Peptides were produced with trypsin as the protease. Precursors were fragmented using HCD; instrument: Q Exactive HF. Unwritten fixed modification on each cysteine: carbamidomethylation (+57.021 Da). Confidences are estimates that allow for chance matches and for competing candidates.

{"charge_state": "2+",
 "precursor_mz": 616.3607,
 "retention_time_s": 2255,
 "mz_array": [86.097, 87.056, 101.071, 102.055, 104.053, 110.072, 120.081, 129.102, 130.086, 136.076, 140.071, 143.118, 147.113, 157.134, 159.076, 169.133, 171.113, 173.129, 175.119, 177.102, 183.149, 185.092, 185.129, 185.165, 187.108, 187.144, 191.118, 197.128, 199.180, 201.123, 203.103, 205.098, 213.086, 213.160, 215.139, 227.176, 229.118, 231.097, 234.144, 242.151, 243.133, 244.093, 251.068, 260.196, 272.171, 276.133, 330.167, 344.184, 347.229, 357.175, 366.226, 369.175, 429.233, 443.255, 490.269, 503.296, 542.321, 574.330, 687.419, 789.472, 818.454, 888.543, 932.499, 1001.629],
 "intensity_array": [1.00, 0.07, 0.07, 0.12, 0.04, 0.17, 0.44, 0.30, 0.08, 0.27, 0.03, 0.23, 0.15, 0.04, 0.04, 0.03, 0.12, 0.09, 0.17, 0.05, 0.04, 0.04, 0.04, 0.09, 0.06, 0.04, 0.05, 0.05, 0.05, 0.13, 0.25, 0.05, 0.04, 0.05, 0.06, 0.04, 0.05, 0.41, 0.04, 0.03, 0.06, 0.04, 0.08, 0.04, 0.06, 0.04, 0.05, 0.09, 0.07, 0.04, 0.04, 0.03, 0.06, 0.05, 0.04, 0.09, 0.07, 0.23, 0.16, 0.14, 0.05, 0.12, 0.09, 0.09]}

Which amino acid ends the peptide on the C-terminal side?
Lysine, i.e. K.

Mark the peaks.
147.113 is y1 +K, 234.144 is y2 +S, 347.229 is y3 +L, 789.472 is y7, 888.543 is y8 +V, 1001.629 is y9 +I, 231.097 is b2 +TE, 344.184 is b3 +I, 443.255 is b4 +V, 129.102 is y1-H2O, 130.086 is y1-NH3, 213.086 is b2-H2O, 203.103 is a2, 330.167 is int. TDL, 429.233 is int. IVTD, 86.097 is L/I immonium, 102.055 is E immonium

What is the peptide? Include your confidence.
{"TEIVTDLILSK": "99%"}
Likely interfering peptide: GLENMIASLQR (2+), giving 171.113 is b2, 175.119 is y1, 503.296 is y4, 574.330 is y5, 687.419 is y6, 818.454 is y7, 932.499 is y8